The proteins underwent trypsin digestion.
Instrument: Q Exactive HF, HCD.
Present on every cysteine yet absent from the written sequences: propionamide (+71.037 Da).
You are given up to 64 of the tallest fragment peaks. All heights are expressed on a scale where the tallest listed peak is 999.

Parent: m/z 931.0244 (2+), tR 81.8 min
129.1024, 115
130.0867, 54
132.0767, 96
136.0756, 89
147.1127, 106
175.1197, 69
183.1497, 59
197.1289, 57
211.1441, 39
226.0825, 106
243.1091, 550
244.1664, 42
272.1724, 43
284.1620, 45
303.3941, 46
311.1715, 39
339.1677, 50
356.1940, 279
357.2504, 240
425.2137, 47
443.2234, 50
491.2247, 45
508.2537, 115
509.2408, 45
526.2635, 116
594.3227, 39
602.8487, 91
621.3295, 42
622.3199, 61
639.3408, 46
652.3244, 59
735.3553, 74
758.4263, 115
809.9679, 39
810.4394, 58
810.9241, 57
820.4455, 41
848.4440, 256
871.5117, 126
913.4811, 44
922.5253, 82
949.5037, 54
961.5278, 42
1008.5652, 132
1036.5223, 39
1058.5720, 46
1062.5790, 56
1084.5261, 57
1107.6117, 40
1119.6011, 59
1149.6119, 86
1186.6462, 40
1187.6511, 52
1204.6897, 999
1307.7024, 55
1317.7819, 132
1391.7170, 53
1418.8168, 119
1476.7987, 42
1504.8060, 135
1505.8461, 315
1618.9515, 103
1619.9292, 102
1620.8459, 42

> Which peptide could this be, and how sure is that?
* NQLSTLPVHLCNLPLK [99%]

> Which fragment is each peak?
1204.6897	y10
243.1091	b2
1505.8461	y13
356.1940	b3
357.2504	y3
1504.8060	b13
1317.7819	y11
1008.5652	y8
871.5117	y7
1418.8168	y12
526.2635	b5-H2O
758.4263	y6
129.1024	y1-H2O
226.0825	b2-NH3
147.1127	y1
1618.9515	y14
602.8487	y10(2+)
922.5253	precursor-NH3(2+)
183.1497	int(LP-CO)
197.1289	int(PV)
130.0867	y1-NH3
1391.7170	b12
1187.6511	y10-NH3
443.2234	b4
339.1677	b3-NH3
425.2137	b4-H2O
639.3408	b11(2+)
1476.7987	a13
809.9679	y14(2+)
211.1441	int(LP)

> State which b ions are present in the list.
b2, b3, b4, b11, b12 and b13.

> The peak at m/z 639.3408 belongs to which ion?
mz=639.3408; ion=b11(2+); description=the first 11 residues (NQLSTLPVHLC), charge 2+

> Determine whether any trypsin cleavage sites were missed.
The peptide contains none.